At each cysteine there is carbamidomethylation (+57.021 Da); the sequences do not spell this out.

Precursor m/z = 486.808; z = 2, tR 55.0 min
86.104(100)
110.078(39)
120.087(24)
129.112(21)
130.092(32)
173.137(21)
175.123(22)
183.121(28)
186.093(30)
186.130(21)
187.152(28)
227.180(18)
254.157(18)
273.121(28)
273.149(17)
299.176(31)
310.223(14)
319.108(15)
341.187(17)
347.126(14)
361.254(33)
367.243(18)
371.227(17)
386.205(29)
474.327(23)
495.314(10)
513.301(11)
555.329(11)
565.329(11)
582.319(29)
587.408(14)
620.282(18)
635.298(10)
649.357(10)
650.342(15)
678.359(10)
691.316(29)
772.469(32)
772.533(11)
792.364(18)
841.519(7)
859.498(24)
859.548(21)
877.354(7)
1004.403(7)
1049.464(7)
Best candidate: ISANLLTLK (prob. 50%); else LSANLLTLK (prob. 50%)
Observed mass: 971.601 Da
Assignments, taking the likeliest candidate:
254.16 b3-H2O
361.25 y3
386.21 b4
474.33 y4
587.41 y5
772.47 y7
841.52 y8-H2O
859.55 y8

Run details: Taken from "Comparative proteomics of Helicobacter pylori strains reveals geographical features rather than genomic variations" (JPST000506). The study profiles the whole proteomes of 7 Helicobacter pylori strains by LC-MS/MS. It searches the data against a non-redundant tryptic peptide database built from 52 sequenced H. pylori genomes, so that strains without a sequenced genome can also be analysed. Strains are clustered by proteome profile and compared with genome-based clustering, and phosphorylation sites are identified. Conditions of this sample: organism: Helicobacter pylori. Enzyme: trypsin.